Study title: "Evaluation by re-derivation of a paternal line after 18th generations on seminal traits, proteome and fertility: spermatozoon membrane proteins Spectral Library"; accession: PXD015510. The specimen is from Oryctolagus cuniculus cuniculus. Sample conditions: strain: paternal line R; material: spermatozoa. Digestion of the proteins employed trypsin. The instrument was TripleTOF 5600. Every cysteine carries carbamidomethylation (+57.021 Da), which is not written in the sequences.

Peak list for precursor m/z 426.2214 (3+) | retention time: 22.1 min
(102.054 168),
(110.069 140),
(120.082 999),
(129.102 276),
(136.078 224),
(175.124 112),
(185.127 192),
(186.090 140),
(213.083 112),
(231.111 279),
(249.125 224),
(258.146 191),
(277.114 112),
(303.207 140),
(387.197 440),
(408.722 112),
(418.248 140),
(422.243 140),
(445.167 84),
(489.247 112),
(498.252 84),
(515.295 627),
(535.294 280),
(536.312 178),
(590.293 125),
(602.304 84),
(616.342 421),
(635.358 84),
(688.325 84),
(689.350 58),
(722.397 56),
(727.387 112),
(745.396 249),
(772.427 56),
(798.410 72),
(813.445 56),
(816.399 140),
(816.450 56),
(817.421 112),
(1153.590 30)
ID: EFALAETPDRK [firm]
Precursor mass error: -2.8 ppm
Source protein: Dynein axonemal heavy chain 12 (DNAH12, G1SRT4)
Residues: 1625-1635
Taxon: Oryctolagus cuniculus
Order not fixed by the main ion series: E1-F2, A3-L4, D9-K11
Ions assigned:
(102.054 168) [a1],
(110.069 140) [unassigned],
(120.082 999) [Imm-F],
(129.102 276) [y1-H2O],
(136.078 224) [unassigned],
(175.124 112) [unassigned],
(185.127 192) [int. AL],
(186.090 140) [unassigned],
(213.083 112) [unassigned],
(231.111 279) [unassigned],
(249.125 224) [a2],
(258.146 191) [y4^2],
(277.114 112) [b2],
(303.207 140) [unassigned],
(387.197 440) [unassigned],
(408.722 112) [y7^2],
(418.248 140) [y3],
(422.243 140) [unassigned],
(445.167 84) [unassigned],
(489.247 112) [unassigned],
(498.252 84) [unassigned],
(515.295 627) [y4],
(535.294 280) [unassigned],
(536.312 178) [unassigned],
(590.293 125) [unassigned],
(602.304 84) [unassigned],
(616.342 421) [y5],
(635.358 84) [unassigned],
(688.325 84) [unassigned],
(689.350 58) [unassigned],
(722.397 56) [unassigned],
(727.387 112) [y6-H2O],
(745.396 249) [y6],
(772.427 56) [unassigned],
(798.410 72) [y7-H2O],
(813.445 56) [unassigned],
(816.399 140) [unassigned],
(816.450 56) [unassigned],
(817.421 112) [unassigned],
(1153.590 30) [unassigned]